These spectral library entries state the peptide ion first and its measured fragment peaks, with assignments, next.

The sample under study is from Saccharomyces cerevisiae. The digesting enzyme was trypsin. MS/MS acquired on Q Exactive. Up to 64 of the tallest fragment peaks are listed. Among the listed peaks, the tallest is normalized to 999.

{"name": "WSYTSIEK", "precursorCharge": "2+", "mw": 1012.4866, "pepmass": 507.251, "peaks": [[72.081,217],[74.060,40,"immonium T"],[84.045,68,"immonium E-H2O"],[84.081,216,"immonium K-NH3"],[86.097,821,"immonium L/I"],[87.056,162],[88.040,33],[102.055,79,"immonium E"],[110.071,104],[120.081,124],[122.009,42],[129.102,303,"y1-H2O"],[130.065,385],[130.086,202,"y1-NH3"],[132.080,250],[133.051,35],[133.060,805],[136.075,312,"immonium Y"],[142.064,26],[147.112,302,"y1"],[156.080,31],[159.078,36],[159.091,999,"immonium W"],[170.060,454],[171.076,27],[173.128,39,"internal SI-CO"],[185.164,172],[187.071,91],[197.129,40],[201.102,29],[201.123,29,"internal SI"],[204.097,98],[213.158,72],[215.138,92],[221.041,29],[229.096,90],[237.004,77],[240.134,42],[246.123,68,"a2"],[246.180,39],[247.108,38],[251.102,31,"internal SY"],[257.091,194],[258.144,182,"y2-H2O"],[264.947,29],[274.116,66,"b2"],[276.155,189,"y2"],[293.101,36],[293.134,107],[322.088,28],[334.139,76],[364.166,30],[389.239,92,"y3"],[392.159,98],[420.154,31],[421.170,80],[476.270,157,"y4"],[484.738,80],[498.732,34,"parent-NH3++"],[572.215,32],[577.317,253,"y5"],[590.223,36],[740.382,284,"y6"],[827.407,418,"y7"]]}
P(correct): 0.99

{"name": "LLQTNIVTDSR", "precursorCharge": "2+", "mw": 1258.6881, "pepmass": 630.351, "peaks": [[87.100,72],[99.178,46],[101.072,458,"immonium Q"],[110.071,167],[120.081,187],[129.103,582],[136.076,172],[147.113,168],[157.060,76],[159.076,75],[169.133,63],[175.119,161,"y1"],[185.092,60],[185.128,49],[185.165,64],[187.144,58],[197.129,51],[199.181,999,"a2"],[200.103,52],[212.103,82,"internal QT-H2O"],[215.139,266],[216.098,61,"internal TN"],[225.124,52],[227.175,292,"b2"],[228.098,251],[230.114,89,"internal QT"],[233.165,59],[242.150,91,"internal LQ"],[246.108,71],[262.151,883,"y2"],[327.129,58],[329.180,55,"internal TNI"],[355.234,72,"b3"],[377.179,94,"y3"],[412.220,92],[478.224,455,"y4"],[508.263,215,"y9-H2O++"],[577.297,797,"y5"],[611.339,166],[668.361,297],[690.379,311,"y6"],[754.376,55],[755.387,184],[804.424,513,"y7"],[815.421,172],[828.679,57],[886.463,66],[905.466,774,"y8"],[943.484,371],[1014.522,93],[1015.513,169,"y9-H2O"],[1016.510,358,"y9-NH3"],[1017.526,281],[1033.530,633,"y9"]]}
P(correct): 0.99